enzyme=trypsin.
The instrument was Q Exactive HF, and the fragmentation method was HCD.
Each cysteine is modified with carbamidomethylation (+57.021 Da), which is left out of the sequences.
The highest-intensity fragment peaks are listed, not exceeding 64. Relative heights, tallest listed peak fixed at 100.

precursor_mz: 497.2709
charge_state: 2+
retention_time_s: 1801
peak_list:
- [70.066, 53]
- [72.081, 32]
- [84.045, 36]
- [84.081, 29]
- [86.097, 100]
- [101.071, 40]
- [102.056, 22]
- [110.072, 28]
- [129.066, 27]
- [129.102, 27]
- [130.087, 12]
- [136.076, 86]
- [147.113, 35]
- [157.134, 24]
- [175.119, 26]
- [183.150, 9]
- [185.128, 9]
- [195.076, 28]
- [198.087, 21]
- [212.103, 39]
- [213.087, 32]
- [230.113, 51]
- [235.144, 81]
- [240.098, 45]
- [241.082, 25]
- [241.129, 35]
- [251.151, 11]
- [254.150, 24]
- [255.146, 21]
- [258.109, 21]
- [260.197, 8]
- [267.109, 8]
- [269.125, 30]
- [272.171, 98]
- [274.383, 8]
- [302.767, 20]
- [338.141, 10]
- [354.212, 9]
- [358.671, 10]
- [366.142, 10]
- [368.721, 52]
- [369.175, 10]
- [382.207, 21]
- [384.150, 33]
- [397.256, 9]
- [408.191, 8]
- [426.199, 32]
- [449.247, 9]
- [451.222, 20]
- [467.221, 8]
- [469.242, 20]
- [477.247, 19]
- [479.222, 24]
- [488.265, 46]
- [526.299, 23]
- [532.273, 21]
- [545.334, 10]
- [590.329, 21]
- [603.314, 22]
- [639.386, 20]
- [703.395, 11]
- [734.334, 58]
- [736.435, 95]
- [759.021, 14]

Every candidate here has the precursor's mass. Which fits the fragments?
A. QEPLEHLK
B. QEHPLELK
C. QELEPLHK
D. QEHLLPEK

Answer: A
In terms of matched b and y ions, the counts are 8 for A, 6 for B, 5 for C and 4 for D.

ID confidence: 0.99
Ion assignments: imm P at 70.066, imm E-H2O at 84.045, imm K-NH3 at 84.081, imm L/I at 86.097, a1 at 101.071, imm E at 102.056, imm H at 110.072, y1-H2O at 129.102, y1-NH3 at 130.087, y1 at 147.113, a2 at 230.113, b2-H2O at 240.098, b2-NH3 at 241.082, int(HL) at 251.151, b2 at 258.109, y2 at 260.197, int(EH) at 267.109, b6-H2O++ at 358.671, y6++ at 368.721, y3 at 397.256, b4-NH3 at 451.222, int(PLEH) at 477.247, prec-H2O++ at 488.265, y4 at 526.299, int(PLEHL) at 590.329, y5 at 639.386, y6 at 736.435